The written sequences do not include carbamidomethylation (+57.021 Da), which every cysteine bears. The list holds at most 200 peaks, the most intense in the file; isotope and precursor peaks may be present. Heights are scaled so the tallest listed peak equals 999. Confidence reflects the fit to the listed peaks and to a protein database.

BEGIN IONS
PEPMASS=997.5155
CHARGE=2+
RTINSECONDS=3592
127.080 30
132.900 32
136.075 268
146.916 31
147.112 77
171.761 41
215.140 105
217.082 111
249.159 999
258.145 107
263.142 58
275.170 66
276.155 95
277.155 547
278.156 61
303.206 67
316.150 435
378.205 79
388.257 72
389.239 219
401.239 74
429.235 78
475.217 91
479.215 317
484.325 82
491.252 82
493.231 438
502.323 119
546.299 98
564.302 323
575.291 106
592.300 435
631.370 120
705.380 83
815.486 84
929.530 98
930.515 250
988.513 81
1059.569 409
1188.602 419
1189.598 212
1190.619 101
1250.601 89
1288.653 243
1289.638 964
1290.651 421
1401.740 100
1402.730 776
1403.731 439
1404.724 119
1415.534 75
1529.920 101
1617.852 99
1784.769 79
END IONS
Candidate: YITDVLTEEDALEILQ(deam)K, probability 99%
Calculated mass: 1993.0143 Da
Error: +1.1 ppm
Intensity explained: 82%
Peak labels: 136.075 [immonium Y]; 147.112 [y1]; 215.140 [int(IT)]; 217.082 [int(TD)]; 249.159 [a2]; 258.145 [y2-H2O]; 276.155 [y2]; 277.155 [b2]; 278.156 [b2 isotope]; 316.150 [int(TDV)]; 378.205 [b3]; 389.239 [y3]; 429.235 [int(ITDV)]; 475.217 [b4-H2O]; 493.231 [b4]; 502.323 [y4]; 564.302 [a5]; 592.300 [b5]; 631.370 [y5]; 705.380 [b6]; 815.486 [y7]; 930.515 [y8]; 988.513 [p-H2O 2+]; 1059.569 [y9]; 1188.602 [y10]; 1189.598 [y10 isotope]; 1250.601 [b11]; 1289.638 [y11]; 1290.651 [y11 isotope]; 1402.730 [y12]; 1403.731 [y12 isotope]; 1404.724 [y12 2nd isotope]

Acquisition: The sample originates from Homo sapiens. The protein sample was treated with trypsin for digestion. The technique used to fragment the peptides was HCD.